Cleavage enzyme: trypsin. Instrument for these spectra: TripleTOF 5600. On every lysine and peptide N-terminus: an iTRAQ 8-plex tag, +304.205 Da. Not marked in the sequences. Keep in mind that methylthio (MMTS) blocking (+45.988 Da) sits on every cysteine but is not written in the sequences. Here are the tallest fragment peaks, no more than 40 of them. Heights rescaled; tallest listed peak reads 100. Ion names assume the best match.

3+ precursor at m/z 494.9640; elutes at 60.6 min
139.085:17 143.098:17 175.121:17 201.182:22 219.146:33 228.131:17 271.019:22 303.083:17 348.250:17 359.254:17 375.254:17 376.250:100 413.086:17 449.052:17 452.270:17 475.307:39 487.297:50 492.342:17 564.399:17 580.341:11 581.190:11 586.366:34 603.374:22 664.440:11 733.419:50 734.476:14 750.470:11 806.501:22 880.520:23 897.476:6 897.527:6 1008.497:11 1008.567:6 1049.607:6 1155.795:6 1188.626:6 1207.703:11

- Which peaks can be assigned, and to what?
  175.121 [y1 +R], 487.297 [y4 +QAL], 586.366 [y5 +V], 880.520 [y7 +FF], 1008.567 [y8 +Q], 376.250 [b1 +A], 603.374 [b3 +VQ], 897.527 [b5 +FF], 733.419 [b4-NH3], 348.250 [a1]

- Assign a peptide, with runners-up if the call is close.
  AVQFFVQALR
Match confidence: 0.99

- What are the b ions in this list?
  b1, b3 and b5.

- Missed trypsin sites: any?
  There are none.

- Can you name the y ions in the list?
  y1, y4, y5, y7 and y8.